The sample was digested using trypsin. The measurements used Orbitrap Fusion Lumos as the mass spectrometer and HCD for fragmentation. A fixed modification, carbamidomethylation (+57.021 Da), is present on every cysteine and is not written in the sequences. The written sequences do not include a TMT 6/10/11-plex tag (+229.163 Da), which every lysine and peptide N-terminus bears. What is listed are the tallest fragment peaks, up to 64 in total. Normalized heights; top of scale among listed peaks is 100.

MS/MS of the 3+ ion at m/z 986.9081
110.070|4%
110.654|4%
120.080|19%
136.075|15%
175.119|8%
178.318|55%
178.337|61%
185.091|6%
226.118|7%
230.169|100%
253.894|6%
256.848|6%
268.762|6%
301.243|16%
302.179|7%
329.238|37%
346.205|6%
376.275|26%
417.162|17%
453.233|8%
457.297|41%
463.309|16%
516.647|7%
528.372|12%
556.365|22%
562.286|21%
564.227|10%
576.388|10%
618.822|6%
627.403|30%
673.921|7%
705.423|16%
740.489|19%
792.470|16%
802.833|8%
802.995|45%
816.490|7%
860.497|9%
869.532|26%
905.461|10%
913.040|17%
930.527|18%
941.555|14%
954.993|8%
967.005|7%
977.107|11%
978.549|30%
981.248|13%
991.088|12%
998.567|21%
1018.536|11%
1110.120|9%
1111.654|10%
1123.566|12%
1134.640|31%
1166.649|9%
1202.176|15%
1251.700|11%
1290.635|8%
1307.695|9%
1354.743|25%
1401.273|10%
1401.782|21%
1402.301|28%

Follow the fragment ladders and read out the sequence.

Precursor neutral mass is 2957.702 Da (m/z 986.9081, charge state 3+).

From a start of water plus a proton (19.018), the y ions read from the C-terminal end:
y1 376.275: +357.257 = K(+229.16)
y2 463.309: +87.034 = S
y3 576.388: +113.079 = L/I
y4 705.423: +129.035 = E
y5 792.470: +87.047 = S
y6 978.549: +186.079 = W
y? 1134.640: +156.091 = possibly R, or G + V (order not shown)
Mass difference, last y ion to MH+: 1824.07 = residues left unassigned

b ions, from the N-terminus, starting at a proton (1.007):
b1 329.238: +328.231 = V with the terminal +229.16
b2 457.297: +128.059 = Q
b3 556.365: +99.068 = V
b4 627.403: +71.038 = A
b5 740.489: +113.086 = L/I
b6 869.532: +129.043 = E
b7 998.567: +129.035 = E
b8 1111.654: +113.087 = L/I
b10 1354.743: +243.089 = possibly D + Q, or E + N, or G + W (order not shown)

Across the two ladders, b 1354.743 to the complement of y 1134.640: 470.33 = possibly K(+229.16) + L/I (order not shown)

The steps fix VQVALEEL[gap 243.089][gap 470.33][gap 156.091]WSELSK, where a mass stands for residues that they leave open. Each L may be isoleucine.

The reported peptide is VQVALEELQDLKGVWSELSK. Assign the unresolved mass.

243.089 = QD (calculated 243.086)
470.33 = LK[TMT6plex] (calculated 470.342)
156.091 = GV (calculated 156.090)
Total: 2957.705 Da calculated, 2957.702 Da from the precursor.

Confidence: firm, 99%
Ions assigned: y1 +K at 376.275 | y2 +S at 463.309 | y3 +L at 576.388 | y4 +E at 705.423 | y5 +S at 792.470 | y6 +W at 978.549 | y8 +GV at 1134.640 | y10²⁺ +LK at 802.995 | y11²⁺ +D at 860.497 | y15²⁺ at 1110.120 | y16²⁺ +L at 1166.649 | y17²⁺ +A at 1202.176 | y18²⁺ +V at 1251.700 | b1 +V at 329.238 | b2 +Q at 457.297 | b3 +V at 556.365 | b4 +A at 627.403 | b5 +L at 740.489 | b6 +E at 869.532 | b7 +E at 998.567 | b8 +L at 1111.654 | b10 +QD at 1354.743 | b12²⁺ +LK at 913.040 | b13²⁺ +G at 941.555 | b14²⁺ +V at 991.088 | a1 at 301.243 | a3 at 528.372 | precursor-NH3³⁺ at 981.248 | tag ion at 230.169